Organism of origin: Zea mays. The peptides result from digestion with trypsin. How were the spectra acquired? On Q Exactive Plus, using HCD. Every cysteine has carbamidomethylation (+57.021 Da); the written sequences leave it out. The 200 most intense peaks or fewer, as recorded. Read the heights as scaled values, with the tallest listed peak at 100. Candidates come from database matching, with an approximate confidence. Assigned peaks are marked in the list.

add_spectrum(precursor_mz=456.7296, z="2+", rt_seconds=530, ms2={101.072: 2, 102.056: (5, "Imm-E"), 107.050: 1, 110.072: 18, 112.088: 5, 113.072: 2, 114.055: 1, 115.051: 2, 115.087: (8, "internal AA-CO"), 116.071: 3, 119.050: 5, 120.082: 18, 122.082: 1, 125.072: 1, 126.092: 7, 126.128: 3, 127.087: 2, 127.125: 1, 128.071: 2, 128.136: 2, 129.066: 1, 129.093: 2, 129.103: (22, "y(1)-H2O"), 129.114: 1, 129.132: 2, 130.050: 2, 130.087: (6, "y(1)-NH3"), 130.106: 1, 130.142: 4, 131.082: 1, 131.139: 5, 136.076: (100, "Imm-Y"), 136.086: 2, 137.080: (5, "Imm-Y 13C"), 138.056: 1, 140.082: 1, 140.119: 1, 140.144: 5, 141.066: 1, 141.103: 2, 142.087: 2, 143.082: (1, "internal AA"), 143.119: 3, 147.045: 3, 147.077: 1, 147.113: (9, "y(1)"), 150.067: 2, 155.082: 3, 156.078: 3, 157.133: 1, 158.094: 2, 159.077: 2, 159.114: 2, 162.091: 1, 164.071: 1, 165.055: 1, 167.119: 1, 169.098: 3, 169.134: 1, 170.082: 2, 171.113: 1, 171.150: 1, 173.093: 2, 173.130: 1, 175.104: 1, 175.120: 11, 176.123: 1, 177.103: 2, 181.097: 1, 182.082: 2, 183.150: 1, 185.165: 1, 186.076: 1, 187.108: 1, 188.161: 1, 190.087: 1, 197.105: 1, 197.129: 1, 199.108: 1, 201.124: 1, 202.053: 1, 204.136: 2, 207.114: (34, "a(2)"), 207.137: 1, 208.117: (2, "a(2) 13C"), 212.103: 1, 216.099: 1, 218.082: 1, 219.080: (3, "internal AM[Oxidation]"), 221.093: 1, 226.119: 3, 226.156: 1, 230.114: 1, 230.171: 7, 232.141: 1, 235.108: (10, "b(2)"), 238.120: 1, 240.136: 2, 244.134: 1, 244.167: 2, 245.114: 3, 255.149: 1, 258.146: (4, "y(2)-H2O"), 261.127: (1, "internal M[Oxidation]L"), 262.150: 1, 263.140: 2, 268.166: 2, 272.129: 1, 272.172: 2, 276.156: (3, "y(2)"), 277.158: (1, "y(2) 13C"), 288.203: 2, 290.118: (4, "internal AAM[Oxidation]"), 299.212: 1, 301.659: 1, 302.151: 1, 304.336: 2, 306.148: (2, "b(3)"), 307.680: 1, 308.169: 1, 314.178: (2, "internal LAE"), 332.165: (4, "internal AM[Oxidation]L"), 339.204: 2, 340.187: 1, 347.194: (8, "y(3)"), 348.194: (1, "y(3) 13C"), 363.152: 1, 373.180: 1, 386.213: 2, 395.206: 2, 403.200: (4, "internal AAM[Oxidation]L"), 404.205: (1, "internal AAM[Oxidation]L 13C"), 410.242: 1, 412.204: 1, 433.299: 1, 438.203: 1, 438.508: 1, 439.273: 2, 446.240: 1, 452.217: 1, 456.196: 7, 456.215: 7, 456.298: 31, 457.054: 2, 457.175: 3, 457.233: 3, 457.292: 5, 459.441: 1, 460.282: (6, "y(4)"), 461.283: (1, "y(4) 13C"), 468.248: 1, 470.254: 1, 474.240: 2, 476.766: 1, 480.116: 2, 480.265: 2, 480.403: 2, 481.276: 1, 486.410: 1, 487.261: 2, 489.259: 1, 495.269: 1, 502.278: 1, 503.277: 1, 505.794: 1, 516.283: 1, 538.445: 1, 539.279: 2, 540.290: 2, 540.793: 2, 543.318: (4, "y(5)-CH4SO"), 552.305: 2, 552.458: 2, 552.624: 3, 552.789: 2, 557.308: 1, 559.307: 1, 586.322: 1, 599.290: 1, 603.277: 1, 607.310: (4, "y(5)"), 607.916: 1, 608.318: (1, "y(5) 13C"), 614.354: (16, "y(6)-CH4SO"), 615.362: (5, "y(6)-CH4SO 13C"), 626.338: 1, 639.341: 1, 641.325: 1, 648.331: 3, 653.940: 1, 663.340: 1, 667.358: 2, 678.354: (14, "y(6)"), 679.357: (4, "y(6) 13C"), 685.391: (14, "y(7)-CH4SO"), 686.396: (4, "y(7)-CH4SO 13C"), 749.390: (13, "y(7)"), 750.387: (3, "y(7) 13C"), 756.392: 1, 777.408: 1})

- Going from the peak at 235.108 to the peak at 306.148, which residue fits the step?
  Here the gap is 71.040, a match for alanine (A) with its residue mass of 71.037.

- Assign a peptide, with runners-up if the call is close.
  YAAM[Oxidation]LAEK (99%)

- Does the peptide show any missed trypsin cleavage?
  None present.

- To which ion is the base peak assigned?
  The peak at m/z 136.076 comes from Imm-Y, that is, the immonium ion of tyrosine.

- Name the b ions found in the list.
  b2 and b3.

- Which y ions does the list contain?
  y1, y2, y3, y4, y5, y6 and y7.